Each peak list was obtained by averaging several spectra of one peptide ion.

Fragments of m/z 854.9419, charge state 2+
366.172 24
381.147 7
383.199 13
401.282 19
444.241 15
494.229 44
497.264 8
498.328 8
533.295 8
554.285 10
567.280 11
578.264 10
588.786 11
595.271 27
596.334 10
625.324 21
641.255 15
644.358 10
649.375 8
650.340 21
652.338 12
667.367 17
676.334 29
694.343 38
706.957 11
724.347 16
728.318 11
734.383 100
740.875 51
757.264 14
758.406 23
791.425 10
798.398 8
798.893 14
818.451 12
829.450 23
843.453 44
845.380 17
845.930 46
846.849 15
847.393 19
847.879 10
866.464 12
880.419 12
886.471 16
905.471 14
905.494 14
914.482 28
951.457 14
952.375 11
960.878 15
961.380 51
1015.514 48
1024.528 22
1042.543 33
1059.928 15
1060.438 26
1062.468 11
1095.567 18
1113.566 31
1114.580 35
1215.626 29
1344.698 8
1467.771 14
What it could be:
* IDHQTVWANQDLLR (99%)
Mods: none
Peak assignments: 401.28 y3, 644.36 y5, 758.41 y6, 829.45 y7, 1015.51 y8, 1114.58 y9, 1215.63 y10, 740.88 y12++, 798.40 y13++, 366.17 b3, 494.23 b4, 595.27 b5, 694.34 b6, 880.42 b7, 951.46 b8, 676.33 b6-H2O, 567.28 a5, 845.93 prec-H2O++, 381.15 internal-DHQ, 798.89 y13++ 13C

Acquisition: The sample under study is from Zea mays. These are CID spectra.